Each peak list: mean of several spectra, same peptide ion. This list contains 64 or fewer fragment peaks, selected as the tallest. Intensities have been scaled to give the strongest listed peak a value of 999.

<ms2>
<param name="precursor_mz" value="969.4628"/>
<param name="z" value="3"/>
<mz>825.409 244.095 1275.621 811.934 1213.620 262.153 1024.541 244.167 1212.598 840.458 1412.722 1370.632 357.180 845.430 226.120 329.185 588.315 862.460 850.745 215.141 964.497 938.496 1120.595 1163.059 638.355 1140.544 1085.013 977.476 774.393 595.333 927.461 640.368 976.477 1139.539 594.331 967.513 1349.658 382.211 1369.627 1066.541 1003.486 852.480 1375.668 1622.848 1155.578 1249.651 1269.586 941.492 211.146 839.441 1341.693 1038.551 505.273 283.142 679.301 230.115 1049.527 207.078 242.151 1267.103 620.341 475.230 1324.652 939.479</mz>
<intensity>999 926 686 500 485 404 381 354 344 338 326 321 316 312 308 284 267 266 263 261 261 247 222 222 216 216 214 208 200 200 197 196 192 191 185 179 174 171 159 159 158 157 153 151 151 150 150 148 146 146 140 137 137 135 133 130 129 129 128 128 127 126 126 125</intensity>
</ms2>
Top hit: DAGIPQGVYGWLNADNDGVSQMIKDSR
Posterior probability: 0.90
PTMs: none | Calculated monoisotopic mass: 2905.3665 Da
Annotated peaks: int(AGI) (242.151), b3 (244.095), y2 (262.153), int(PQG) (283.142), a4 (329.185), b4 (357.180), int(PQGV) (382.211), y4 (505.273), y8 (964.497), y18^2+ (1003.486), y19^2+ (1085.013), y10 (1120.595), y21^2+ (1163.059), y23-NH3^2+ (1267.103), y23^2+ (1275.621), y12 (1349.658)

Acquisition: Organism of origin: Escherichia coli. Precursors were fragmented using HCD.